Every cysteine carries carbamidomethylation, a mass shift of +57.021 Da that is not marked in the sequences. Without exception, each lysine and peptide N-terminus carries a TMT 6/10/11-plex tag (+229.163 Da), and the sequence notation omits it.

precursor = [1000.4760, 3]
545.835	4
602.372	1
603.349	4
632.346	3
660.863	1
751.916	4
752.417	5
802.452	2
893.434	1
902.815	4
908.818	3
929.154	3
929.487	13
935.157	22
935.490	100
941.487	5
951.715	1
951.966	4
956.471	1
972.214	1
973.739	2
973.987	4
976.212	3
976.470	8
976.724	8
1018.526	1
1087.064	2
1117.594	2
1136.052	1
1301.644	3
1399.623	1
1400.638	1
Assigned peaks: {"y5^2": 545.835, "y6^2 +D": 603.349, "y7^2 +D": 660.863, "b4": 632.346, "b6 +AV": 802.452, "b8 +SE": 1018.526, "b9 +V": 1117.594, "b11 +S[Phospho]D": 1399.623, "y9-98^2": 751.916, "b11-98": 1301.644, "y9-98^2+i": 752.417, "b11+i": 1400.638}
Assignment: SISDAVSEVS[Phospho]DLS[Phospho]DDNKNEK, probability 90%
Mods: phosphorylation on S10 and phosphorylation on S13 | Elemental formula: C110[13C]12H204N27[15N]3O52P2 | Matched intensity: 14% | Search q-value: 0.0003 | From protein: SAC3 domain-containing protein, putative (PF3D7_0602600, C6KSM6) | Observed mass: 2998.406 Da

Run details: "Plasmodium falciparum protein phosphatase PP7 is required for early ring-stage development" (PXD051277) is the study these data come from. Material from Plasmodium falciparum 3D7 was analysed. Sample conditions: strain: 3D7 DiCre PP7-HA:loxP; material: schizonts (saponin-lysed parasite pellet); medium: RPMI 1640 with Albumax II in human erythrocytes; extract: SMOAC phosphopeptide enrichment, basic reversed-phase fractionation; tmt channels: vehicle (DMSO) vs rapamycin-induced PP7 disruption, 5 each; fraction: fraction 4. Cleavage enzyme: trypsin. Instrument: Orbitrap Eclipse (fragmentation by CID).